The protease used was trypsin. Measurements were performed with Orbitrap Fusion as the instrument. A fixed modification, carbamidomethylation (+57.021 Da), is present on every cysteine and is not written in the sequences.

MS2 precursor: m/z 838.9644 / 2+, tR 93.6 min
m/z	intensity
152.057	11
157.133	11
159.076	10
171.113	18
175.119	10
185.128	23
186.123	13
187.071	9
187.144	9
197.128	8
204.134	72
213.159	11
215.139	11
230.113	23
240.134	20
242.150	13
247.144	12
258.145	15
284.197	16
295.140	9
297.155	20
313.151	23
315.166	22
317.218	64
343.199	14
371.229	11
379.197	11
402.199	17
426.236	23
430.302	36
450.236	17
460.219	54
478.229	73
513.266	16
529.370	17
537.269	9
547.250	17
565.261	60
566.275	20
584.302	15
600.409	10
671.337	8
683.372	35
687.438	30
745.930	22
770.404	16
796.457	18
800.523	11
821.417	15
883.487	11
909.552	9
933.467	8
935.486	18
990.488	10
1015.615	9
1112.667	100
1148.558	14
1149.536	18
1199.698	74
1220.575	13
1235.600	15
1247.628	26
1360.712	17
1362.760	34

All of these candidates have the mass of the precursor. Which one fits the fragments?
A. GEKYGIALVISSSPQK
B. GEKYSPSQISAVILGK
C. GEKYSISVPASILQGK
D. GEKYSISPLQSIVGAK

Candidate B: GEKYSPSQISAVILGK. Match counts for b and y ions: 6 for A, 20 for B, 9 for C and 8 for D.

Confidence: 99%
Peak annotations:
159.08,a2
171.11,internal AV
186.12,y2-18
187.07,b2
204.13,y2
213.16,internal VI
240.13,internal EK-18
242.15,internal QI
258.15,internal EK
284.20,internal AVI
295.14,internal PSQ-18
297.16,b3-18
313.15,internal PSQ
315.17,b3
317.22,y3
371.23,internal ISAV
379.20,internal KYS
426.24,internal PSQI
430.30,y4
450.24,a4
460.22,b4-18
478.23,b4
513.27,internal PSQIS
529.37,y5
537.27,a5
547.25,b5-18
565.26,b5
584.30,internal PSQISA
600.41,y6
687.44,y7
745.93,y14^2
800.52,y8
990.49,b9
1015.62,y10
1112.67,y11
1148.56,b11
1199.70,y12
1247.63,b12
1360.71,b13
1362.76,y13